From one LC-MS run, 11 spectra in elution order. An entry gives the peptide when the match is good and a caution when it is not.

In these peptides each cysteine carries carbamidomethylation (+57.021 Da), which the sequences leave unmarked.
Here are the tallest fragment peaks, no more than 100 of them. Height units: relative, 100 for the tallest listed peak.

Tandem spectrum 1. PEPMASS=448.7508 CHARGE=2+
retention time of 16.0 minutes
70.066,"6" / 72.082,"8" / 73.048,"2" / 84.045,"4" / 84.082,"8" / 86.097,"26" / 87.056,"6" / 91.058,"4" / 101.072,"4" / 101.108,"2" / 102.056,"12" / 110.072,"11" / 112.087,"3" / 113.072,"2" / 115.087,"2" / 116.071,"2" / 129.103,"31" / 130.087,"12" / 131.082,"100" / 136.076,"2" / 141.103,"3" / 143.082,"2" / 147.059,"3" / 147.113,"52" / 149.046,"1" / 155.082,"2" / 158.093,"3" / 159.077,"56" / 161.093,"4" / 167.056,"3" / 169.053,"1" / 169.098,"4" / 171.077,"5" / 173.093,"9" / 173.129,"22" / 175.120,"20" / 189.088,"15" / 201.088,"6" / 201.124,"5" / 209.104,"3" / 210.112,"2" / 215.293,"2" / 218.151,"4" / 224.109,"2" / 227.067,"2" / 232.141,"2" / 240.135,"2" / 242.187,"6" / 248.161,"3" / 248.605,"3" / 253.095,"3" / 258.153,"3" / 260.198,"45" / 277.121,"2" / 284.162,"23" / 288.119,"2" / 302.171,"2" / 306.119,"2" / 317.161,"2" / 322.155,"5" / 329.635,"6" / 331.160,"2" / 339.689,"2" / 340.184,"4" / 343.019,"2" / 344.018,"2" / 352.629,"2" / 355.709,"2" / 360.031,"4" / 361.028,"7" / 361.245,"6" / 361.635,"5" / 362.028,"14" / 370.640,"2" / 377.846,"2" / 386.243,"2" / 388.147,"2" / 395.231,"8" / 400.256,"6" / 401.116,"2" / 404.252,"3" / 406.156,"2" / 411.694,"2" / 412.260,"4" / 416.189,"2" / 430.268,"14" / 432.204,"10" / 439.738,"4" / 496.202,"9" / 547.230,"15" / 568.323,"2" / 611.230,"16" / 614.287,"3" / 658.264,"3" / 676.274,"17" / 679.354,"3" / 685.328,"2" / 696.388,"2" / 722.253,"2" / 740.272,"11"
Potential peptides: unknown

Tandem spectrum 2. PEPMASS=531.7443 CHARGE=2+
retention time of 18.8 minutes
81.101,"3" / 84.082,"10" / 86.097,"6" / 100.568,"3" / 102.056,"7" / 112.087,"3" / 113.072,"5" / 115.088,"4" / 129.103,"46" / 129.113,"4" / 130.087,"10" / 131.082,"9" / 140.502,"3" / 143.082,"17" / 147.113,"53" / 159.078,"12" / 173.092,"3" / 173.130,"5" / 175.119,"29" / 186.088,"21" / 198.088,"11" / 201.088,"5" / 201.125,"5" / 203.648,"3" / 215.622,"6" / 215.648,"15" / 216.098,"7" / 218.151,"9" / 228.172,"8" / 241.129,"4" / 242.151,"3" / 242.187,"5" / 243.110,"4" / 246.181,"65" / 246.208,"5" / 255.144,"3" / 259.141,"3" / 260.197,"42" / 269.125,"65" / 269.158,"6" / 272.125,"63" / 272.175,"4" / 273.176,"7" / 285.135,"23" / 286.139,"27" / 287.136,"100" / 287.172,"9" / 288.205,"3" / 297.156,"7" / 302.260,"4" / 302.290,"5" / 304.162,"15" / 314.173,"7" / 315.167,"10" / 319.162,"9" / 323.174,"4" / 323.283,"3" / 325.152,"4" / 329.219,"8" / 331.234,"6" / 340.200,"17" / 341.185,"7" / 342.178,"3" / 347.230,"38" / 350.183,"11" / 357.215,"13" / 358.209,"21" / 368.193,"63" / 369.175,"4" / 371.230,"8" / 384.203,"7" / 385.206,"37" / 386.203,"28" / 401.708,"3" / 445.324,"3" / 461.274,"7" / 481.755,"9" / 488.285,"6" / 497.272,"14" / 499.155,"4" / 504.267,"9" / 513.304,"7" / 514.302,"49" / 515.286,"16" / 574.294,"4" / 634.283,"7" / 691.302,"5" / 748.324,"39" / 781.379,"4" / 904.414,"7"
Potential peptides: {"GTGVGGTNDER": "95%"}
Backbone bonds with an ion: 7 of 10
Protein match: ATP-dependent zinc metalloprotease FtsH (ftsH, D1J722)
Location: 304-314
Labelled peaks: 102.056 [E immonium], 112.087 [R-17 immonium], 129.113 [R immonium], 131.082 [a2], 159.078 [b2], 175.119 [y1], 198.088 [b3-18], 216.098 [b3], 287.136 [y2-17], 287.172 [a4], 297.156 [b4-18], 304.162 [y2], 315.167 [b4], 634.283 [y5], 691.302 [y6], 748.324 [y7], 904.414 [y9]

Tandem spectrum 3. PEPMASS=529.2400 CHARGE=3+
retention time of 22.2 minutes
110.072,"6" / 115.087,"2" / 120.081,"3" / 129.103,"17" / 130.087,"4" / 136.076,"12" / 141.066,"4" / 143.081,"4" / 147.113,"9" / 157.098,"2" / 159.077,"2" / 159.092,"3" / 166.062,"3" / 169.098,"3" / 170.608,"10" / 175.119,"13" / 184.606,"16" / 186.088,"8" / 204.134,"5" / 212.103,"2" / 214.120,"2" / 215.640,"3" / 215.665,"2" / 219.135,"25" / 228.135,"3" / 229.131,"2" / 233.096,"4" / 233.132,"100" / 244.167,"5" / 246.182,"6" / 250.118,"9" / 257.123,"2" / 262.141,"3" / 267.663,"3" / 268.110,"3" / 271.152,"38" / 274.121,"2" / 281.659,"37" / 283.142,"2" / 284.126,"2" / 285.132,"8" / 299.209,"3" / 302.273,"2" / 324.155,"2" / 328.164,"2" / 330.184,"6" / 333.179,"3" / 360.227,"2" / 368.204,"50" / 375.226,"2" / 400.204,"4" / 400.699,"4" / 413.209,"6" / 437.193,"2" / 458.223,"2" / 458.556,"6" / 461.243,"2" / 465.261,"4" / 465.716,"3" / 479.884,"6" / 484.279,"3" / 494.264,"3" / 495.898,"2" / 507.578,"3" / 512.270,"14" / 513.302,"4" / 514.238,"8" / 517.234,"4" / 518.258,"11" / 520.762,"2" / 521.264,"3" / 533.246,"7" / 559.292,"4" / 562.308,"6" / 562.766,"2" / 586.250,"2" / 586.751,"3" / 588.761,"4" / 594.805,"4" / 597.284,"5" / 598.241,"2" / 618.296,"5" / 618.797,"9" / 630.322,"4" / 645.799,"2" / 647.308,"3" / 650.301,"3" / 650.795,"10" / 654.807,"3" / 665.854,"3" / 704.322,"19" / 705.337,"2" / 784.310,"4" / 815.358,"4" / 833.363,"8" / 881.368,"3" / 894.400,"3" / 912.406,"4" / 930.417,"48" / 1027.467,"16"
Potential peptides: unidentified

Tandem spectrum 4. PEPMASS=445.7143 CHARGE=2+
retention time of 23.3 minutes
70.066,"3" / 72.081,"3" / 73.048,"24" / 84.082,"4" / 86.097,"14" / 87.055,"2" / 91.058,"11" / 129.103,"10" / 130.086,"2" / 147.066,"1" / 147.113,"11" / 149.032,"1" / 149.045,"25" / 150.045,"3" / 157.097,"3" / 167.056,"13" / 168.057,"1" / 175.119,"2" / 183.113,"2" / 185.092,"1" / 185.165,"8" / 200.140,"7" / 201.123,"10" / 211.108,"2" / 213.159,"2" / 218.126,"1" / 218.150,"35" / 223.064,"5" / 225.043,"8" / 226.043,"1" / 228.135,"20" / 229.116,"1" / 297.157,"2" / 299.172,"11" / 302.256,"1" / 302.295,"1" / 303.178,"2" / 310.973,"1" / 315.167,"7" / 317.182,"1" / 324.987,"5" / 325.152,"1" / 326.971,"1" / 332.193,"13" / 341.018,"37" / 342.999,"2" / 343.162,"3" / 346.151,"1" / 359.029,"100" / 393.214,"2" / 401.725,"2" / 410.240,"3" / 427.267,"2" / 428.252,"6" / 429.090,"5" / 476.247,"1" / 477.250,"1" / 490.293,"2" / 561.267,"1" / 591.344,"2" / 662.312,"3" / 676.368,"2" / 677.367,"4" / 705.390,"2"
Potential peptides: {"DLTEEQR": "25%", "something unlisted": "75%"}
Labelled peaks: 86.097 [L/I immonium], 175.119 [y1], 201.123 [a2], 211.108 [b2-18], 229.116 [b2], 303.178 [y2], 561.267 [y4], 662.312 [y5]

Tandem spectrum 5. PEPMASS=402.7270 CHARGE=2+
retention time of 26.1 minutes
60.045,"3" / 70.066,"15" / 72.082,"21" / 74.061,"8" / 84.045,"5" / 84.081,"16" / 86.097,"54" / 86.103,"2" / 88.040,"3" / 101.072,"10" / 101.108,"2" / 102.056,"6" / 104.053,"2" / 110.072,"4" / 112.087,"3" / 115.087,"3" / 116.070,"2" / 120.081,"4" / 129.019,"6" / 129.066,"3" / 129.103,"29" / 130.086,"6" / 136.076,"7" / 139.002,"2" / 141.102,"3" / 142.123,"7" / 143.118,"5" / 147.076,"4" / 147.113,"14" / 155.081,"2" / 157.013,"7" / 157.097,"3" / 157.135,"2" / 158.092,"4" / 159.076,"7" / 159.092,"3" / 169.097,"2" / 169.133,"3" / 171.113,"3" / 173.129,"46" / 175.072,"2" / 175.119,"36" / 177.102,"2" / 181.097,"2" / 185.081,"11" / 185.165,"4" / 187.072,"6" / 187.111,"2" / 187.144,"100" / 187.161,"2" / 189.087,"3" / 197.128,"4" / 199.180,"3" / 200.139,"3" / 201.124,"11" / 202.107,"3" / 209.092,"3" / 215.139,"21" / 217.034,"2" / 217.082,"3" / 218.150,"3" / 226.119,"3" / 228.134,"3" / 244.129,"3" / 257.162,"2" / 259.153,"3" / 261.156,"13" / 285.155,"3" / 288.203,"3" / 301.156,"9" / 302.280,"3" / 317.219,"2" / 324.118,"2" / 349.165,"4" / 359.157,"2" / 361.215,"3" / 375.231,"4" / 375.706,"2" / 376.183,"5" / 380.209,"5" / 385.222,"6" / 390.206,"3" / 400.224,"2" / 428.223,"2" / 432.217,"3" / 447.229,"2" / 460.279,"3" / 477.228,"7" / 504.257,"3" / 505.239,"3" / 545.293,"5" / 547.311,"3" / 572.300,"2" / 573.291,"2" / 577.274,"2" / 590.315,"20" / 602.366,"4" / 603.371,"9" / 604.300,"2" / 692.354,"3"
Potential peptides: {"TILTDNK": "60%", "TLLTDNK": "25%", "something unlisted": "15%"}
Labelled peaks for the leading candidate: 74.061 [a1], 84.081 [K-17 immonium], 86.097 [L/I immonium], 88.040 [D immonium], 101.108 [K immonium], 129.103 [y1-18], 130.086 [y1-17], 147.113 [y1], 187.144 [a2], 197.128 [b2-18], 215.139 [b2], 244.129 [y2-17], 261.156 [y2], 359.157 [y3-17], 376.183 [y3], 477.228 [y4], 572.300 [y5-18], 573.291 [y5-17], 590.315 [y5]

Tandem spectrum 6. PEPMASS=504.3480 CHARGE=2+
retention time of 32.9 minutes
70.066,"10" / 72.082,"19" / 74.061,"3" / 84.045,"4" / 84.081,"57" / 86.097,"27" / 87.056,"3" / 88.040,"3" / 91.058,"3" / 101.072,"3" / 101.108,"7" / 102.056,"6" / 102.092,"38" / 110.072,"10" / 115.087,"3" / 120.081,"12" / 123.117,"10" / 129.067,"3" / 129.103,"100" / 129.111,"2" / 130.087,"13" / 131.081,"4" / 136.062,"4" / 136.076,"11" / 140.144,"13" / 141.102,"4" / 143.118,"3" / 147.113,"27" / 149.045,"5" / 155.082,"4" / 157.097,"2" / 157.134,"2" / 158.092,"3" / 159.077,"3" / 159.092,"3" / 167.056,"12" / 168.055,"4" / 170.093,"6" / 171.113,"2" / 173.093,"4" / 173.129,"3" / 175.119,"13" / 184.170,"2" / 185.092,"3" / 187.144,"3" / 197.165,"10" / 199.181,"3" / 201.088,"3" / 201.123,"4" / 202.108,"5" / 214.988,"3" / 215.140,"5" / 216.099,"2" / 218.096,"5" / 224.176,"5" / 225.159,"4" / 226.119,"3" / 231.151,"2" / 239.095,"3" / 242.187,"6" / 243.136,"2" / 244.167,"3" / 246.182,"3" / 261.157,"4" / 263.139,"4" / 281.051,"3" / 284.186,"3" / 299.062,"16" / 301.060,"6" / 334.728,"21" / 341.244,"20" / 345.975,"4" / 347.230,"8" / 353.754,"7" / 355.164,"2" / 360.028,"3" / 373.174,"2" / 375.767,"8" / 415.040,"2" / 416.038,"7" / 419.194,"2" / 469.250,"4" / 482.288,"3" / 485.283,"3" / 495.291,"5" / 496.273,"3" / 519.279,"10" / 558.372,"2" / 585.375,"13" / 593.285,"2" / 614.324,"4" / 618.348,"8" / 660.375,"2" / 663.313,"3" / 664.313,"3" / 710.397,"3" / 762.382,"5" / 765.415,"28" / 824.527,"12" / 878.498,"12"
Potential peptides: unassigned
Several fragments fit a peptide of similar m/z: KLFVGDTVK (2+, m/z 503.80): 147.113 [y1], 242.187 [b2], 246.182 [y2], 347.230 [y3], 519.279 [y5], 618.348 [y6], 660.375 [b6], 765.415 [y7], 878.498 [y8]

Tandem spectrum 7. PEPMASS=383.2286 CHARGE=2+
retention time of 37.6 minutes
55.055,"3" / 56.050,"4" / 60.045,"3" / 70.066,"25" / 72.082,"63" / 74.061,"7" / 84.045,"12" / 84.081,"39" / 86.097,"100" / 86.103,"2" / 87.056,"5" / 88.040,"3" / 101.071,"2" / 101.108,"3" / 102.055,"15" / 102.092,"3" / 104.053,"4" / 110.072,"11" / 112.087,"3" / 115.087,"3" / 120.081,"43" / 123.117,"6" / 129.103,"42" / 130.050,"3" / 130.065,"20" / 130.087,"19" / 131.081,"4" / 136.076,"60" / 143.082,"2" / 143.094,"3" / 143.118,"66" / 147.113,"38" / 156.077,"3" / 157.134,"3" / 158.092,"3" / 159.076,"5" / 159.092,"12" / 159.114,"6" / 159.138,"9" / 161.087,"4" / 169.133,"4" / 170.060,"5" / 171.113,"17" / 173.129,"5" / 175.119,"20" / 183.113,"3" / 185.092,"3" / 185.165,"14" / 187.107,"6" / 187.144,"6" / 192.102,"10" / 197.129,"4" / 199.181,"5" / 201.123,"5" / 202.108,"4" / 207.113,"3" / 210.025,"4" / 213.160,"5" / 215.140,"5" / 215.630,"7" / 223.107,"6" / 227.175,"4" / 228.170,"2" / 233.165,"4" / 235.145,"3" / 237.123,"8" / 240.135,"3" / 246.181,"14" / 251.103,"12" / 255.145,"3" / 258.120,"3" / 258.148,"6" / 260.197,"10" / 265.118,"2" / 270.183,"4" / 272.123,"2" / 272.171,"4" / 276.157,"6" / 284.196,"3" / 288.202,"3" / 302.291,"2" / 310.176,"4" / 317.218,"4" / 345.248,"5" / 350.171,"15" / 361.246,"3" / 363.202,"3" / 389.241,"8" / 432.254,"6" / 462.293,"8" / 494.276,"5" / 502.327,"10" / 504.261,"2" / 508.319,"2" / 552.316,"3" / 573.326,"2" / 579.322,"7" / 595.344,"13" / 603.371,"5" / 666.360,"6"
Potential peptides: {"GLSYVVK": "70%", "something unlisted": "30%"}
Labelled peaks: 60.045 [S immonium], 72.082 [V immonium], 84.081 [K-17 immonium], 86.097 [L/I immonium], 101.108 [K immonium], 129.103 [y1-18], 130.087 [y1-17], 136.076 [Y immonium], 143.118 [a2], 147.113 [y1], 171.113 [b2], 173.129 [int LS-28], 183.113 [int LS-18], 201.123 [int LS], 223.107 [int SY-28], 228.170 [y2-18], 240.135 [b3-18], 246.181 [y2], 251.103 [int SY], 258.148 [b3], 345.248 [y3], 350.171 [int SYV], 508.319 [y4], 595.344 [y5]

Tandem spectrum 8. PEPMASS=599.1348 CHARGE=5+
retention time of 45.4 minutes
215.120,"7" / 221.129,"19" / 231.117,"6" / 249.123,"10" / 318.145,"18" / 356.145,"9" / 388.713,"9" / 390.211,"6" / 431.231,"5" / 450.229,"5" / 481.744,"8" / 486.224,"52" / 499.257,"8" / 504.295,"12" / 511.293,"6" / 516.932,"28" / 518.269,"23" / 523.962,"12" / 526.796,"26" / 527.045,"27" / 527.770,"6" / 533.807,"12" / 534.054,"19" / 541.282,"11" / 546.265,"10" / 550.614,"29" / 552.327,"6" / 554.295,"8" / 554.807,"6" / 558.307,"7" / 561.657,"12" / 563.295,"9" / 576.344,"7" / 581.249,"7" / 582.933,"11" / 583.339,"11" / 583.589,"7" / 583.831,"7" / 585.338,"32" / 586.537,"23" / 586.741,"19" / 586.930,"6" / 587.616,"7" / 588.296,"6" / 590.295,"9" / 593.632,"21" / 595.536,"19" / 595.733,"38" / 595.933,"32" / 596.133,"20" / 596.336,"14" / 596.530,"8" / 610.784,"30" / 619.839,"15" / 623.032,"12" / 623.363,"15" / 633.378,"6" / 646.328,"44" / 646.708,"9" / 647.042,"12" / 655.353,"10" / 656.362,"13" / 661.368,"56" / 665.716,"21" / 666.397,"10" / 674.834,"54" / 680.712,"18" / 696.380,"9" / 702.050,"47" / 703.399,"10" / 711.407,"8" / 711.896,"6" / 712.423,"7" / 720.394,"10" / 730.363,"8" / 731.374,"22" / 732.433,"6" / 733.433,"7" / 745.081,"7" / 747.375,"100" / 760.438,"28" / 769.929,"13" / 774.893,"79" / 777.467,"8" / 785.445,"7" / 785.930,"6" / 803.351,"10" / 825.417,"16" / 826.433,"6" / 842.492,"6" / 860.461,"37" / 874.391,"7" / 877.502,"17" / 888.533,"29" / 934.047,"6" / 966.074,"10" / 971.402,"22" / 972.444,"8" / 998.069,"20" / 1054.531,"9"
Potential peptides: unknown

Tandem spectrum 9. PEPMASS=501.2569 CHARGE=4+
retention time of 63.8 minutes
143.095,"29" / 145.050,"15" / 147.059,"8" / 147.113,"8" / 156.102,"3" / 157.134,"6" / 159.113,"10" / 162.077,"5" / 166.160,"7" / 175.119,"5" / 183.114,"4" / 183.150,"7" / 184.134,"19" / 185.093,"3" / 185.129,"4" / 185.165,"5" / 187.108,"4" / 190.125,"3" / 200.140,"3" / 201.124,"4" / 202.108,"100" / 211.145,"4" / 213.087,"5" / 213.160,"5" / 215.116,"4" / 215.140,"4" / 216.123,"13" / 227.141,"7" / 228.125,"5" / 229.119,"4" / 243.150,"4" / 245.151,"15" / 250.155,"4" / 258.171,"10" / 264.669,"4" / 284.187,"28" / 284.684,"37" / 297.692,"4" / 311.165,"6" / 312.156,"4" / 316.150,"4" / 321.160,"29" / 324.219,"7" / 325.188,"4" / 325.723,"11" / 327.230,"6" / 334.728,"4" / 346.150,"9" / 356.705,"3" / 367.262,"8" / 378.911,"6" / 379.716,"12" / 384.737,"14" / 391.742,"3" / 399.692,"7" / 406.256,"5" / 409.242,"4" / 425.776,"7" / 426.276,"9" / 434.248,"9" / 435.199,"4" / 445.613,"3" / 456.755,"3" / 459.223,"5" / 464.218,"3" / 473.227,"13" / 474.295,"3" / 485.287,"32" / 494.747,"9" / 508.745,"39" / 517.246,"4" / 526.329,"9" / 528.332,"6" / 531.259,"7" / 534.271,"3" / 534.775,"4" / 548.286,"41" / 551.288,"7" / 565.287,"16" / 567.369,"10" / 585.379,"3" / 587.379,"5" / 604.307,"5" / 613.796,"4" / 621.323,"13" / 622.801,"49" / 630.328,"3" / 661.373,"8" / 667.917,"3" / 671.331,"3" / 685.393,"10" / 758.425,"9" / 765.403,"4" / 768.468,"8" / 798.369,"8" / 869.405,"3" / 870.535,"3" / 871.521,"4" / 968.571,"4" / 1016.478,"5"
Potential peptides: unknown

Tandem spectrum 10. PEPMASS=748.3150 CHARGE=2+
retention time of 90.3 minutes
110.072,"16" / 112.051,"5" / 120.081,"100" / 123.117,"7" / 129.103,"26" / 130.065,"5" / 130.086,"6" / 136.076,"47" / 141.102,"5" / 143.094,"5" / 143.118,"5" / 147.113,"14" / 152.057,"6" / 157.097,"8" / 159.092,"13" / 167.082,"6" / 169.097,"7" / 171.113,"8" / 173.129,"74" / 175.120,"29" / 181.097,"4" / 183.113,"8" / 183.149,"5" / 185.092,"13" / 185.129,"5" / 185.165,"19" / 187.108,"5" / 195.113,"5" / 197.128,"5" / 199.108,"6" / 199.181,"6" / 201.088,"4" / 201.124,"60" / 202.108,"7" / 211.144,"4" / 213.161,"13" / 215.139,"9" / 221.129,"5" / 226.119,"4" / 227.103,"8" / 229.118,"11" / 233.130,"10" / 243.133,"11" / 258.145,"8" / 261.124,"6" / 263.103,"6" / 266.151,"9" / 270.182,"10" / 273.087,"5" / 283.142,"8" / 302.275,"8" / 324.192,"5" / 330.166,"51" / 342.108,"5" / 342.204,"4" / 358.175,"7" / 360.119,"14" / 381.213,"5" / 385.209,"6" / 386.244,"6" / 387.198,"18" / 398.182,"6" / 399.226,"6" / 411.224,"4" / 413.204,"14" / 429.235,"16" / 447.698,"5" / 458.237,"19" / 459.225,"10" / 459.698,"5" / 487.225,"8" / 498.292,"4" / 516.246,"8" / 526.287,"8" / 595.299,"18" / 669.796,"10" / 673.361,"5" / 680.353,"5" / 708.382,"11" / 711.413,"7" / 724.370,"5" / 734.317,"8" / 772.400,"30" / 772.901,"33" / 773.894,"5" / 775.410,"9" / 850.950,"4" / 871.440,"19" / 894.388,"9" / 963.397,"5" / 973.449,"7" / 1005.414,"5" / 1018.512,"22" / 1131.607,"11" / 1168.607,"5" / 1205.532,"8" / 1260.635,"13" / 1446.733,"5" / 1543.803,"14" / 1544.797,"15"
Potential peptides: unassigned
Several fragments fit a peptide of similar m/z: SIEVLGVPSVELFYLHAPDR (3+, m/z 747.74): 175.120 [y1], 201.124 [b2], 330.166 [b3], 387.198 [y3], 429.235 [b4], 458.237 [y4], 595.299 [y5], 708.382 [y6], 871.440 [y7], 1018.512 [y8], 1260.635 [y10], 1446.733 [y12]

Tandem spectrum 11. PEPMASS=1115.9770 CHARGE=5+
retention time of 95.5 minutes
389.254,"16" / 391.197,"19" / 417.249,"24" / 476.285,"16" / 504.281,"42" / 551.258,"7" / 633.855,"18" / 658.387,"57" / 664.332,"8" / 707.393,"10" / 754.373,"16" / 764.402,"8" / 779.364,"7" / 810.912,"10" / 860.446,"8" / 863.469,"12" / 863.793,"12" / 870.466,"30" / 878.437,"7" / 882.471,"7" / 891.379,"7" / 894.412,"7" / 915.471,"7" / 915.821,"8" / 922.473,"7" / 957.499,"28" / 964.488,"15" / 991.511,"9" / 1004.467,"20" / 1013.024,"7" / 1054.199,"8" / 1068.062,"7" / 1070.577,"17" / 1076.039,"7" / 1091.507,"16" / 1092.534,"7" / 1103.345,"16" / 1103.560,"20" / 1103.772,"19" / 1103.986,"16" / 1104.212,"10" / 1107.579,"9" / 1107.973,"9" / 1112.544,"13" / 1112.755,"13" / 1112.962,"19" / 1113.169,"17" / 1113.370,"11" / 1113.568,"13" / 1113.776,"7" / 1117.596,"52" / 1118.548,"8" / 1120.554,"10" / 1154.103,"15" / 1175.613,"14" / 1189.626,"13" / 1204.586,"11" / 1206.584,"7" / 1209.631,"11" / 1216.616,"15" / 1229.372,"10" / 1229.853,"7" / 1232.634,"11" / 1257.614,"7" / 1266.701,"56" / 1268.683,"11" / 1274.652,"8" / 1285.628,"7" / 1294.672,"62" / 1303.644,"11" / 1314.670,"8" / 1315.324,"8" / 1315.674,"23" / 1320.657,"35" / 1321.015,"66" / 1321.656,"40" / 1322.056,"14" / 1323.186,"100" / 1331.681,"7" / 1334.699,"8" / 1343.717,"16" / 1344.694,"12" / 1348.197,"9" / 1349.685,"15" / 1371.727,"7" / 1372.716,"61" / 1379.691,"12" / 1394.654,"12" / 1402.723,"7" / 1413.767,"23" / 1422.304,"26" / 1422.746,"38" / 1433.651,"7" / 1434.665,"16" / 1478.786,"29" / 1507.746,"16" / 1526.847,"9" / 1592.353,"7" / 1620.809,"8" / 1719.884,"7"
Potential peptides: none found

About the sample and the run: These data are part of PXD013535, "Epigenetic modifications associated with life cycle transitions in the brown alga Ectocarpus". This sample is of Ectocarpus siliculosus origin. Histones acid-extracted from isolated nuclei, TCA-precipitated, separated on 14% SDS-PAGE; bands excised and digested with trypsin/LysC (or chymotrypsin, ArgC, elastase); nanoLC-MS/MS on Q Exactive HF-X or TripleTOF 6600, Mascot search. Experimental condition: strain: Ec32; material: histones from isolated nuclei; extract: acid-extracted histones, SDS-PAGE gel band, protease digest. Protein digestion was performed with trypsin. Instrument: Q Exactive HF-X, HCD.